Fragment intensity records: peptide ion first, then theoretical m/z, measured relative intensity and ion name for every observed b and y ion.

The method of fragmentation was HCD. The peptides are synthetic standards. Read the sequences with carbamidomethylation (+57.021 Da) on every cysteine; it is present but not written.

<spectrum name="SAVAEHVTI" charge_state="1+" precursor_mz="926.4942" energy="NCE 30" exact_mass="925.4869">
<ms2>
<p mass_to_charge="258.145" rel_int="6" assignment="b3"/>
<p mass_to_charge="329.182" rel_int="4" assignment="b4"/>
<p mass_to_charge="458.225" rel_int="12" assignment="b5"/>
<p mass_to_charge="469.277" rel_int="23" assignment="y4"/>
<p mass_to_charge="595.283" rel_int="100" assignment="b6"/>
<p mass_to_charge="598.320" rel_int="7" assignment="y5"/>
<p mass_to_charge="669.357" rel_int="4" assignment="y6"/>
<p mass_to_charge="694.352" rel_int="78" assignment="b7"/>
<p mass_to_charge="795.400" rel_int="21" assignment="b8"/>
</ms2>
</spectrum>

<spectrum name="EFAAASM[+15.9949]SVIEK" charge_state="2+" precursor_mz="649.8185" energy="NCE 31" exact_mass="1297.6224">
<ms2>
<p mass_to_charge="147.113" rel_int="38" assignment="y1"/>
<p mass_to_charge="276.155" rel_int="26" assignment="y2"/>
<p mass_to_charge="277.118" rel_int="55" assignment="b2"/>
<p mass_to_charge="348.155" rel_int="32" assignment="b3"/>
<p mass_to_charge="389.239" rel_int="33" assignment="y3"/>
<p mass_to_charge="405.207" rel_int="9" assignment="y7^2+"/>
<p mass_to_charge="419.193" rel_int="12" assignment="b4"/>
<p mass_to_charge="440.726" rel_int="10" assignment="y8^2+"/>
<p mass_to_charge="476.244" rel_int="9" assignment="y9^2+"/>
<p mass_to_charge="488.308" rel_int="6" assignment="y4"/>
<p mass_to_charge="511.763" rel_int="5" assignment="y10^2+"/>
<p mass_to_charge="575.340" rel_int="21" assignment="y5"/>
<p mass_to_charge="722.375" rel_int="24" assignment="y6"/>
<p mass_to_charge="809.407" rel_int="100" assignment="y7"/>
<p mass_to_charge="880.444" rel_int="100" assignment="y8"/>
<p mass_to_charge="951.482" rel_int="72" assignment="y9"/>
<p mass_to_charge="1022.519" rel_int="60" assignment="y10"/>
</ms2>
</spectrum>

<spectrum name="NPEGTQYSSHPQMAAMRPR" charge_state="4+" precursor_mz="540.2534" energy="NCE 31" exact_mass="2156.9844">
<ms2>
<p mass_to_charge="175.119" rel_int="1" assignment="y1"/>
<p mass_to_charge="212.103" rel_int="10" assignment="b2"/>
<p mass_to_charge="272.172" rel_int="3" assignment="y2"/>
<p mass_to_charge="341.146" rel_int="5" assignment="b3"/>
<p mass_to_charge="353.185" rel_int="12" assignment="y9^3+"/>
<p mass_to_charge="398.167" rel_int="4" assignment="b4"/>
<p mass_to_charge="398.871" rel_int="8" assignment="y10^3+"/>
<p mass_to_charge="416.718" rel_int="2" assignment="y7^2+"/>
<p mass_to_charge="427.882" rel_int="4" assignment="y11^3+"/>
<p mass_to_charge="456.892" rel_int="17" assignment="y12^3+"/>
<p mass_to_charge="480.747" rel_int="4" assignment="y8^2+"/>
<p mass_to_charge="511.247" rel_int="33" assignment="y13^3+"/>
<p mass_to_charge="529.273" rel_int="100" assignment="y9^2+"/>
<p mass_to_charge="553.933" rel_int="10" assignment="y14^3+"/>
<p mass_to_charge="587.615" rel_int="7" assignment="y15^3+"/>
<p mass_to_charge="597.803" rel_int="13" assignment="y10^2+"/>
<p mass_to_charge="606.623" rel_int="30" assignment="y16^3+"/>
<p mass_to_charge="641.319" rel_int="21" assignment="y11^2+"/>
<p mass_to_charge="649.637" rel_int="8" assignment="y17^3+"/>
<p mass_to_charge="681.988" rel_int="4" assignment="y18^3+"/>
<p mass_to_charge="684.835" rel_int="49" assignment="y12^2+"/>
<p mass_to_charge="766.366" rel_int="44" assignment="y13^2+"/>
<p mass_to_charge="830.396" rel_int="10" assignment="y14^2+"/>
<p mass_to_charge="832.428" rel_int="2" assignment="y7"/>
<p mass_to_charge="909.430" rel_int="2" assignment="y16^2+"/>
<p mass_to_charge="1057.539" rel_int="1" assignment="y9"/>
</ms2>
</spectrum>

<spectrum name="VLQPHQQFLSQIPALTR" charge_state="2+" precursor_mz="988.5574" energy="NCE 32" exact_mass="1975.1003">
<ms2>
<p mass_to_charge="175.119" rel_int="24" assignment="y1"/>
<p mass_to_charge="213.160" rel_int="7" assignment="b2"/>
<p mass_to_charge="341.218" rel_int="6" assignment="b3"/>
<p mass_to_charge="557.341" rel_int="88" assignment="y5"/>
<p mass_to_charge="575.330" rel_int="9" assignment="b5"/>
<p mass_to_charge="670.425" rel_int="18" assignment="y6"/>
<p mass_to_charge="703.389" rel_int="8" assignment="b6"/>
<p mass_to_charge="769.926" rel_int="44" assignment="y13^2+"/>
<p mass_to_charge="798.483" rel_int="8" assignment="y7"/>
<p mass_to_charge="818.452" rel_int="100" assignment="y14^2+"/>
<p mass_to_charge="831.447" rel_int="7" assignment="b7"/>
<p mass_to_charge="885.515" rel_int="57" assignment="y8"/>
<p mass_to_charge="978.516" rel_int="8" assignment="b8"/>
<p mass_to_charge="998.599" rel_int="40" assignment="y9"/>
<p mass_to_charge="1091.600" rel_int="8" assignment="b9"/>
<p mass_to_charge="1145.668" rel_int="50" assignment="y10"/>
<p mass_to_charge="1273.726" rel_int="66" assignment="y11"/>
<p mass_to_charge="1401.785" rel_int="65" assignment="y12"/>
<p mass_to_charge="1538.844" rel_int="21" assignment="y13"/>
<p mass_to_charge="1635.897" rel_int="60" assignment="y14"/>
</ms2>
</spectrum>

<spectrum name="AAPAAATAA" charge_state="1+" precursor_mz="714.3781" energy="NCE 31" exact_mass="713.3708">
<ms2>
<p mass_to_charge="143.081" rel_int="3" assignment="b2"/>
<p mass_to_charge="240.134" rel_int="86" assignment="b3"/>
<p mass_to_charge="311.171" rel_int="100" assignment="b4"/>
<p mass_to_charge="382.208" rel_int="65" assignment="b5"/>
<p mass_to_charge="453.246" rel_int="39" assignment="b6"/>
<p mass_to_charge="554.293" rel_int="41" assignment="b7"/>
<p mass_to_charge="572.304" rel_int="34" assignment="y7"/>
<p mass_to_charge="625.330" rel_int="8" assignment="b8"/>
</ms2>
</spectrum>

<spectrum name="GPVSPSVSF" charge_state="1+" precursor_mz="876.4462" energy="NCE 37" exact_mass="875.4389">
<ms2>
<p mass_to_charge="155.081" rel_int="100" assignment="b2"/>
<p mass_to_charge="166.086" rel_int="18" assignment="y1"/>
<p mass_to_charge="253.118" rel_int="78" assignment="y2"/>
<p mass_to_charge="254.150" rel_int="43" assignment="b3"/>
<p mass_to_charge="341.182" rel_int="63" assignment="b4"/>
<p mass_to_charge="352.187" rel_int="11" assignment="y3"/>
<p mass_to_charge="438.235" rel_int="6" assignment="b5"/>
<p mass_to_charge="439.219" rel_int="3" assignment="y4"/>
<p mass_to_charge="525.267" rel_int="6" assignment="b6"/>
<p mass_to_charge="536.271" rel_int="32" assignment="y5"/>
<p mass_to_charge="623.304" rel_int="4" assignment="y6"/>
<p mass_to_charge="624.335" rel_int="3" assignment="b7"/>
</ms2>
</spectrum>

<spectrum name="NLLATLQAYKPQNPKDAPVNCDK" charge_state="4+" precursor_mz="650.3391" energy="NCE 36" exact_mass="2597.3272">
<ms2>
<p mass_to_charge="147.113" rel_int="58" assignment="y1"/>
<p mass_to_charge="228.134" rel_int="58" assignment="b2"/>
<p mass_to_charge="262.140" rel_int="22" assignment="y2"/>
<p mass_to_charge="341.218" rel_int="32" assignment="b3"/>
<p mass_to_charge="422.170" rel_int="26" assignment="y3"/>
<p mass_to_charge="536.213" rel_int="30" assignment="y4"/>
<p mass_to_charge="572.277" rel_int="14" assignment="y10^2+"/>
<p mass_to_charge="629.298" rel_int="16" assignment="y11^2+"/>
<p mass_to_charge="729.700" rel_int="10" assignment="y19^3+"/>
<p mass_to_charge="732.334" rel_int="64" assignment="y6"/>
<p mass_to_charge="741.854" rel_int="100" assignment="y13^2+"/>
<p mass_to_charge="753.379" rel_int="20" assignment="y20^3+"/>
<p mass_to_charge="803.372" rel_int="52" assignment="y7"/>
<p mass_to_charge="805.901" rel_int="34" assignment="y14^2+"/>
<p mass_to_charge="887.433" rel_int="38" assignment="y15^2+"/>
<p mass_to_charge="918.399" rel_int="38" assignment="y8"/>
<p mass_to_charge="922.952" rel_int="40" assignment="y16^2+"/>
<p mass_to_charge="986.981" rel_int="14" assignment="y17^2+"/>
<p mass_to_charge="1043.523" rel_int="18" assignment="y18^2+"/>
<p mass_to_charge="1143.546" rel_int="34" assignment="y10"/>
<p mass_to_charge="1257.589" rel_int="12" assignment="y11"/>
<p mass_to_charge="1482.701" rel_int="32" assignment="y13"/>
</ms2>
</spectrum>

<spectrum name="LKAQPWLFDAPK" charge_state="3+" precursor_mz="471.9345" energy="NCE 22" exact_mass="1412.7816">
<ms2>
<p mass_to_charge="147.113" rel_int="1" assignment="y1"/>
<p mass_to_charge="242.186" rel_int="8" assignment="b2"/>
<p mass_to_charge="244.166" rel_int="15" assignment="y2"/>
<p mass_to_charge="269.671" rel_int="3" assignment="b5^2+"/>
<p mass_to_charge="289.153" rel_int="20" assignment="y5^2+"/>
<p mass_to_charge="313.223" rel_int="1" assignment="b3"/>
<p mass_to_charge="315.203" rel_int="12" assignment="y3"/>
<p mass_to_charge="345.695" rel_int="13" assignment="y6^2+"/>
<p mass_to_charge="362.711" rel_int="53" assignment="b6^2+"/>
<p mass_to_charge="419.253" rel_int="20" assignment="b7^2+"/>
<p mass_to_charge="430.230" rel_int="24" assignment="y4"/>
<p mass_to_charge="441.282" rel_int="15" assignment="b4"/>
<p mass_to_charge="487.261" rel_int="31" assignment="y8^2+"/>
<p mass_to_charge="492.787" rel_int="2" assignment="b8^2+"/>
<p mass_to_charge="538.335" rel_int="9" assignment="b5"/>
<p mass_to_charge="577.298" rel_int="100" assignment="y5"/>
<p mass_to_charge="650.856" rel_int="7" assignment="y11^2+"/>
<p mass_to_charge="690.382" rel_int="72" assignment="y6"/>
<p mass_to_charge="724.414" rel_int="23" assignment="b6"/>
<p mass_to_charge="837.498" rel_int="8" assignment="b7"/>
<p mass_to_charge="876.461" rel_int="4" assignment="y7"/>
<p mass_to_charge="973.514" rel_int="2" assignment="y8"/>
</ms2>
</spectrum>

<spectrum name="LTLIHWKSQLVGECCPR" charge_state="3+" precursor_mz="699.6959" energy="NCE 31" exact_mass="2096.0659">
<ms2>
<p mass_to_charge="215.139" rel_int="17" assignment="b2"/>
<p mass_to_charge="272.172" rel_int="7" assignment="y2"/>
<p mass_to_charge="328.223" rel_int="8" assignment="b3"/>
<p mass_to_charge="389.652" rel_int="1" assignment="y6^2+"/>
<p mass_to_charge="432.202" rel_int="2" assignment="y3"/>
<p mass_to_charge="439.186" rel_int="4" assignment="y7^2+"/>
<p mass_to_charge="441.307" rel_int="1" assignment="b4"/>
<p mass_to_charge="490.290" rel_int="1" assignment="b8^2+"/>
<p mass_to_charge="554.319" rel_int="4" assignment="b9^2+"/>
<p mass_to_charge="578.366" rel_int="7" assignment="b5"/>
<p mass_to_charge="592.233" rel_int="17" assignment="y4"/>
<p mass_to_charge="610.861" rel_int="4" assignment="b10^2+"/>
<p mass_to_charge="667.321" rel_int="7" assignment="y11^2+"/>
<p mass_to_charge="721.276" rel_int="10" assignment="y5"/>
<p mass_to_charge="760.361" rel_int="8" assignment="y12^2+"/>
<p mass_to_charge="764.445" rel_int="6" assignment="b6"/>
<p mass_to_charge="778.297" rel_int="100" assignment="y6"/>
<p mass_to_charge="828.890" rel_int="29" assignment="y13^2+"/>
<p mass_to_charge="877.365" rel_int="42" assignment="y7"/>
<p mass_to_charge="885.432" rel_int="10" assignment="y14^2+"/>
<p mass_to_charge="941.974" rel_int="8" assignment="y15^2+"/>
<p mass_to_charge="990.450" rel_int="15" assignment="y8"/>
<p mass_to_charge="992.498" rel_int="2" assignment="y16^2+"/>
<p mass_to_charge="1107.631" rel_int="2" assignment="b9"/>
<p mass_to_charge="1205.540" rel_int="11" assignment="y10"/>
<p mass_to_charge="1333.635" rel_int="6" assignment="y11"/>
</ms2>
</spectrum>

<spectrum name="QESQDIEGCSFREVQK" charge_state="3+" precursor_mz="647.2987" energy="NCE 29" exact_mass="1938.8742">
<ms2>
<p mass_to_charge="147.113" rel_int="34" assignment="y1"/>
<p mass_to_charge="258.108" rel_int="14" assignment="b2"/>
<p mass_to_charge="275.171" rel_int="7" assignment="y2"/>
<p mass_to_charge="345.140" rel_int="7" assignment="b3"/>
<p mass_to_charge="555.772" rel_int="55" assignment="y9^2+"/>
<p mass_to_charge="620.293" rel_int="90" assignment="y10^2+"/>
<p mass_to_charge="676.835" rel_int="52" assignment="y11^2+"/>
<p mass_to_charge="734.348" rel_int="100" assignment="y12^2+"/>
<p mass_to_charge="798.378" rel_int="21" assignment="y13^2+"/>
<p mass_to_charge="841.894" rel_int="69" assignment="y14^2+"/>
<p mass_to_charge="893.484" rel_int="7" assignment="y7"/>
<p mass_to_charge="897.392" rel_int="10" assignment="b15^2+"/>
<p mass_to_charge="1110.536" rel_int="17" assignment="y9"/>
<p mass_to_charge="1239.579" rel_int="7" assignment="y10"/>
</ms2>
</spectrum>